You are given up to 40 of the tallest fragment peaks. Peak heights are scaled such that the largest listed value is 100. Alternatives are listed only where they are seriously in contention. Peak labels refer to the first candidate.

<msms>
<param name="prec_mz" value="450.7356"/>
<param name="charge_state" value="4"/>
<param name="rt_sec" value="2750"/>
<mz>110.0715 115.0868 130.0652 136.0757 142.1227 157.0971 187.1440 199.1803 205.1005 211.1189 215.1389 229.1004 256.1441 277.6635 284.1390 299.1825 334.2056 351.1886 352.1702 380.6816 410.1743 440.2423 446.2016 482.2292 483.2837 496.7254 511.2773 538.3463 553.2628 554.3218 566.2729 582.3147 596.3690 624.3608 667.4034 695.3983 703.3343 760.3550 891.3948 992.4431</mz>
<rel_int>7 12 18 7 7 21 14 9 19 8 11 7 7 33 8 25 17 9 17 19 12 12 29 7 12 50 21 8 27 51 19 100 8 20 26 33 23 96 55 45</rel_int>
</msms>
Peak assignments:
m/z 410.1743: y3 +PMY
m/z 566.2729: y4 +R
m/z 703.3343: y5 +H
m/z 352.1702: y5++
m/z 760.3550: y6 +G
m/z 380.6816: y6++
m/z 891.3948: y7 +M
m/z 446.2016: y7++
m/z 992.4431: y8 +T
m/z 496.7254: y8++
m/z 553.2628: y9++ +I
m/z 299.1825: b3 +AAR
m/z 582.3147: b5 +PW
m/z 695.3983: b6 +I
m/z 115.0868: a2
m/z 554.3218: a5
m/z 667.4034: a6
m/z 187.1440: internal IT-CO
m/z 215.1389: internal IT
m/z 229.1004: internal PM
m/z 256.1441: internal PW-CO
m/z 284.1390: internal PW
m/z 351.1886: internal GHR
m/z 440.2423: internal RPW
m/z 482.2292: internal MGHR
m/z 511.2773: internal ARPW
m/z 110.0715: imm H
m/z 136.0757: imm Y
Likeliest peptide: AARPWIITMGHRPMY (99%)
Mods: none; Molecular formula: C82H126N24O18S2; Theoretical neutral mass: 1798.9123 Da; Intensity explained: 81%; Backbone bonds with an ion: 9 of 14; Protein's organism: Homo sapiens; Stretches of unproven order: A1-R3, P4-W5, P13-Y15

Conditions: Biological source: Homo sapiens. Peptides were fragmented with HCD.